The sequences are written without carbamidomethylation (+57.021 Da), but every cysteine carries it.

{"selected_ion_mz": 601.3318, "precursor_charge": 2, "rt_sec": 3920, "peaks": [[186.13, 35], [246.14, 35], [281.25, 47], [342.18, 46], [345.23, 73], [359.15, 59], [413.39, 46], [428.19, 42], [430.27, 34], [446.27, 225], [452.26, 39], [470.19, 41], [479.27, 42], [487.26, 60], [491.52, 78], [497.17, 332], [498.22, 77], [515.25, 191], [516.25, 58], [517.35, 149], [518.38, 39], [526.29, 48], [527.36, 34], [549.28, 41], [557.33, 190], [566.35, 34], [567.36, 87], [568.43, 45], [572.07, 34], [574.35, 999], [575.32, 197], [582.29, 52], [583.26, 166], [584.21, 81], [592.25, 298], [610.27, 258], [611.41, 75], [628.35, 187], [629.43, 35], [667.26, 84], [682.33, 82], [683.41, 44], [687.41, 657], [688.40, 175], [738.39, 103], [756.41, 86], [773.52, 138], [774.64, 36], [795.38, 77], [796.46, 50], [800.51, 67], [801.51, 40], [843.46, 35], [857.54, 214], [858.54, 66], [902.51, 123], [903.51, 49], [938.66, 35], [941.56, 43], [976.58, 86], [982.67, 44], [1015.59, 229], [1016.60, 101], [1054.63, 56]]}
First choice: TGGEGLLGASLAR (almost certain)
Modifications: none
Molecular formula: C50H88N16O18
Error: +2.3 ppm
Intensity explained: 71%
Bonds covered: 8 of 12
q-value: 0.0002
Species: Myxococcus xanthus
Residues the ladder does not order: T1-E4, A12-R13
Labelled peaks:
246.14  y2
342.18  y3-NH3
345.23  b4
359.15  y3
428.19  y4-H2O
446.27  y4
487.26  a6
497.17  b6-H2O
498.22  b6-H2O 13C
515.25  b6
516.25  b6 13C
517.35  y5
518.38  y5 13C
557.33  y6-NH3
574.35  y6
575.32  y6 13C
592.25  parent-H2O 2+
610.27  b7-H2O
611.41  b7-H2O 13C
628.35  b7
629.43  b7 13C
667.26  b8-H2O
687.41  y7
688.40  y7 13C
738.39  b9-H2O
756.41  b9
800.51  y8
801.51  y8 13C
843.46  b10
857.54  y9
858.54  y9 13C
938.66  b11-H2O

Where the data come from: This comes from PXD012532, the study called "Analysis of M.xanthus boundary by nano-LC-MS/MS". The origin of the sample is Myxococcus xanthus DK 1622. Recorded for this sample: strain: DK1622; material: colony cells from interaction zone; medium: CTT agar (1.5%); pairing: wild type with wild type (non-boundary); genotype: wild type. Cleaved with trypsin. Measured on LTQ Orbitrap Velos (CID). Fragment tolerance: 0.5 m/z.